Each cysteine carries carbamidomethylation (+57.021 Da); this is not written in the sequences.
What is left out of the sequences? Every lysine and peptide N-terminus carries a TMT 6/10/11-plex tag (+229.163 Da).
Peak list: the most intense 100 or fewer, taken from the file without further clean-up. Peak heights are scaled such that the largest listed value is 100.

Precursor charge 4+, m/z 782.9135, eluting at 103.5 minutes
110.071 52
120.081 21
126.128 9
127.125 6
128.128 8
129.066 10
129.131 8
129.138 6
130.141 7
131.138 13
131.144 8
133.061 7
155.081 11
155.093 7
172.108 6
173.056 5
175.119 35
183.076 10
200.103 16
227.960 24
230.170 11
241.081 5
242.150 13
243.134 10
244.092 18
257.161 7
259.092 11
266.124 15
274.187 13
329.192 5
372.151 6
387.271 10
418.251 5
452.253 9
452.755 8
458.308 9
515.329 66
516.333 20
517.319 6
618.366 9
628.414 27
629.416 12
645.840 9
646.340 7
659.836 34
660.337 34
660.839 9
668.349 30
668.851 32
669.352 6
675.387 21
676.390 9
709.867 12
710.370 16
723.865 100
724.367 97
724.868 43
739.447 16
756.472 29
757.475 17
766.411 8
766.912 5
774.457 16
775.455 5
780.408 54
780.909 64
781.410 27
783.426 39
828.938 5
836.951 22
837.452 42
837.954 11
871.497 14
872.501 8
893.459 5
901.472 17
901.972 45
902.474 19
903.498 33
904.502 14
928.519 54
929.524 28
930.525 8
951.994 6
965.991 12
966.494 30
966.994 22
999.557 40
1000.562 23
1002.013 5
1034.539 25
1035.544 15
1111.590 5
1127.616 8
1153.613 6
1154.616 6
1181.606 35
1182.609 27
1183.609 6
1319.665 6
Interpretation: STVTGVEMFHQILEEAQAGDQLGALVR, 99%
PTMs: only the fixed ones; Elemental formula: C133[13C]4H223N36[15N]O44S; Neutral mass: 3127.625 Da; Order not fixed by the main ion series: S1-T2
Ions assigned: 175.119: y1, 274.187: y2, 387.271: y3, 458.308: y4, 515.329: y5, 628.414: y6, 756.472: y7, 871.497: y8, 928.519: y9, 999.557: y10, 1127.616: y11, 418.251: b2, 517.319: b3, 618.366: b4, 675.387: b5, 774.457: b6, 903.498: b7, 1034.539: b8, 1181.606: b9, 659.836: b10(2+), 723.865: b11(2+), 780.408: b12(2+), 836.951: b13(2+), 901.472: b14(2+), 965.991: b15(2+), 257.161: y2-NH3, 739.447: y7-NH3, 1153.613: a9, 129.066: internal AG, 172.108: internal AQ-CO, 173.056: internal GD, 200.103: internal AQ, 241.081: internal EE-H2O, 242.150: internal QI, 243.134: internal LE, 244.092: internal DQ, 259.092: internal EE, 266.124: internal HQ, 372.151: internal QAGD, 110.071: immonium H, 120.081: immonium F, 230.170: tag ion, 126.128: reporter, 127.125: reporter, 128.128: reporter, 129.131: reporter, 129.138: reporter, 130.141: reporter, 131.138: reporter, 131.144: reporter, 516.333: y5 isotope, 629.416: y6 isotope, 660.337: b10(2+) isotope, 660.839: b10(2+) 2nd isotope, 676.390: b5 isotope, 724.367: b11(2+) isotope, 724.868: b11(2+) 2nd isotope, 757.475: y7 isotope, 775.455: b6 isotope, 780.909: b12(2+) isotope, 781.410: b12(2+) 2nd isotope, 837.452: b13(2+) isotope, 837.954: b13(2+) 2nd isotope, 872.501: y8 isotope, 904.502: b7 isotope, 929.524: y9 isotope, 930.525: y9 2nd isotope, 1000.562: y10 isotope, 1035.544: b8 isotope, 1154.616: a9 isotope, 1182.609: b9 isotope, 1183.609: b9 2nd isotope

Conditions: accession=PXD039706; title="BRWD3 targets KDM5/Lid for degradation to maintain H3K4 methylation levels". This sample is of Drosophila melanogaster origin. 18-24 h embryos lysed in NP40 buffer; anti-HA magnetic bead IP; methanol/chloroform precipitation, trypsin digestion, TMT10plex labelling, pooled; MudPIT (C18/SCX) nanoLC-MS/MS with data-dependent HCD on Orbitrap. Sample conditions: material: embryos; time: 18-24 h after egg laying; extract: anti-HA immunoprecipitation; mixed conditions: BRWD3-HA IP and Oregon-R control IP, 3 replicates each. Peptides were produced with trypsin as the protease. How were the spectra acquired? On Orbitrap Fusion, using HCD.